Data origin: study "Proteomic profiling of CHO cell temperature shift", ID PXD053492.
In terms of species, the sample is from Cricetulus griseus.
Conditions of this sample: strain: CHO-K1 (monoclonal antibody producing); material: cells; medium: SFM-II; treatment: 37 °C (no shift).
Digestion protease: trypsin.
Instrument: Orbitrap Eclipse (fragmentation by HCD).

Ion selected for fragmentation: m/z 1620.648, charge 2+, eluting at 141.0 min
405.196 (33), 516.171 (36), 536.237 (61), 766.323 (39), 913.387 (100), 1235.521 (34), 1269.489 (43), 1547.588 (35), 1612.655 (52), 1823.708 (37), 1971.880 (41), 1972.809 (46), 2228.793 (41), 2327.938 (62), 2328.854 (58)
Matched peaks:
913.387,y7
2327.938,b19
536.237,y4
1269.489,b11
766.323,y6
1823.708,b15
516.171,b5
1547.588,b13
405.196,y3
Proposed peptide: C(pyrocam)AVSDVEMQEHYDEFFEEVFTEMEEK
Probability correct: 35%
Observed mass: 3239.281 Da